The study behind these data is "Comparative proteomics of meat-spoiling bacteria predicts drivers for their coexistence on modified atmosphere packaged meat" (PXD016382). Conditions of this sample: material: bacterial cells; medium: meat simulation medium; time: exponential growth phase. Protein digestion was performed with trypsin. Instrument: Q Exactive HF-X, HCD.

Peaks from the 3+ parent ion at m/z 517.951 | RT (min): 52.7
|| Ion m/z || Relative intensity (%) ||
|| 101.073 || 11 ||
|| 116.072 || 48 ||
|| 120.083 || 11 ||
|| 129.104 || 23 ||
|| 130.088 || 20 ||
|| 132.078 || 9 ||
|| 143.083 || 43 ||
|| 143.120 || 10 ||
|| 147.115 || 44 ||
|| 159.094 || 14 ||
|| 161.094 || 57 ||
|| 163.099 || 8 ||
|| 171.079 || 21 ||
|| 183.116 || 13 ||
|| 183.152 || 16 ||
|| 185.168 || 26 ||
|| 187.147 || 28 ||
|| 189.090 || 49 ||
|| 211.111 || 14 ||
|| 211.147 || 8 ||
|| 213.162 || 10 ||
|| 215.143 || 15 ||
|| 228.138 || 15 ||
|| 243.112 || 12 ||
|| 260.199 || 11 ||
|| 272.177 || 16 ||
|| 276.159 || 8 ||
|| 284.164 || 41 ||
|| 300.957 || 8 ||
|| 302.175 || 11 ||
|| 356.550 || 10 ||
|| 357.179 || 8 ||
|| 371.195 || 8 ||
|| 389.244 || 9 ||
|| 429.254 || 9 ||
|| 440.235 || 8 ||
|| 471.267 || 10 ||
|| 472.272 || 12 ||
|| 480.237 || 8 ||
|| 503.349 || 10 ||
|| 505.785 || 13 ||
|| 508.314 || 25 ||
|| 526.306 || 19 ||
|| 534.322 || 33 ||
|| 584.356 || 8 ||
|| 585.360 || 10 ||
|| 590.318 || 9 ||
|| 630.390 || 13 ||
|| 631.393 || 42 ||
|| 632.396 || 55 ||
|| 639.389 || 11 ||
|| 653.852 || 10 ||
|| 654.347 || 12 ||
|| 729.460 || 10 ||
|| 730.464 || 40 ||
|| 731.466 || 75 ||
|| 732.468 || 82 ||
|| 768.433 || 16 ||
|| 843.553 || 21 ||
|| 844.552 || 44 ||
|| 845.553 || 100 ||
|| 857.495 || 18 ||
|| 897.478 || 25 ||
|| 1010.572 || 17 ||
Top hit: LNQWLEEIHLEK [very strong]
Mods: none
Elemental formula: C71H110N18O21
Monoisotopic mass: 1550.8093 Da
Matched intensity: 21%
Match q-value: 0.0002
Marked peaks: 101.073: Imm-Q, 129.104: y1-H2O, 130.088: y1-NH3, 147.115: y1, 159.094: Imm-W, 211.111: b2-NH3, 228.138: b2, 276.159: y2, 389.244: y3, 440.235: y7-H2O(2+), 505.785: y8(2+), 526.306: y4, 590.318: y9-NH3(2+), 639.389: y5, 653.852: y10-H2O(2+), 654.347: y10-NH3(2+), 768.433: y6, 897.478: y7, 1010.572: y8